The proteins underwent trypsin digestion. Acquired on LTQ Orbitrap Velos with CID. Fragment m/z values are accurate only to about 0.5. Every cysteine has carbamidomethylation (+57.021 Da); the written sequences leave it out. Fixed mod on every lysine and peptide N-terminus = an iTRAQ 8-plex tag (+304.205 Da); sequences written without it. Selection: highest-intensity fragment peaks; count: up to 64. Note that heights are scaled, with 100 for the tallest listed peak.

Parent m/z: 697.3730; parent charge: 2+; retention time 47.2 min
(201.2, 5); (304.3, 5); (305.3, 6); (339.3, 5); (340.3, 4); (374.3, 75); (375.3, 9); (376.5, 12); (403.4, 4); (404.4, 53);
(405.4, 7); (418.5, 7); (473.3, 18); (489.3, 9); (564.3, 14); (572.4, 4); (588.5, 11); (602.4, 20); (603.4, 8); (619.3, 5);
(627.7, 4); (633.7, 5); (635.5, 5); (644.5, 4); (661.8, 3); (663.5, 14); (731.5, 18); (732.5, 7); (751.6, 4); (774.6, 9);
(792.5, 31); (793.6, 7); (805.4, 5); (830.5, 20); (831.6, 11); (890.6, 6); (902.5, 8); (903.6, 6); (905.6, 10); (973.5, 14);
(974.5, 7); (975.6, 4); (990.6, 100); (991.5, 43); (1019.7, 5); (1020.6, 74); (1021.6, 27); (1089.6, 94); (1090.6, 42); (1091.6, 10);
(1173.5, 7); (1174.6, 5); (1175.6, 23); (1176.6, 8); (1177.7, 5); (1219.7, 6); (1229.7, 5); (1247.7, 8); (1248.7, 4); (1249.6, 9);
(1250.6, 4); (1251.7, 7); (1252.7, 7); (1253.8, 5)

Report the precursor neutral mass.
1392.731 Da, found by subtracting 1.00728 from the m/z and multiplying the difference by 2.

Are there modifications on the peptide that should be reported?
None to report.

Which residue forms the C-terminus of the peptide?
Residue: arginine (R).

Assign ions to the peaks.
374.3: y3 +AQR, 489.3: y4 +D, 602.4: y5 +L, 731.5: y6 +E, 830.5: y7 +V, 990.6: y8 +C, 404.4: b1 +V, 564.3: b2 +C, 663.5: b3 +V, 792.5: b4 +E, 905.6: b5 +L, 1020.6: b6 +D, 1219.7: b8 +AQ, 973.5: y8-NH3, 774.6: b4-H2O, 376.5: a1, 635.5: a3, 375.3: y3 isotope, 405.4: b1 isotope, 603.4: y5 isotope, 732.5: y6 isotope, 793.6: b4 isotope, 831.6: y7 isotope, 974.5: y8-NH3 isotope, 991.5: y8 isotope, 1021.6: b6 isotope

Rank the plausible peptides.
VCVELDAQR
Conf.: 0.99

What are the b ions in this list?
b1, b2, b3, b4, b5, b6 and b8.

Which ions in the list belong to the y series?
y3, y4, y5, y6, y7 and y8.

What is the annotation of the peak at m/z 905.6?
The peak at m/z 905.6 belongs to b5, i.e. the first 5 residues (VCVEL), charge 1+.

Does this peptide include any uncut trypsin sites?
It has none.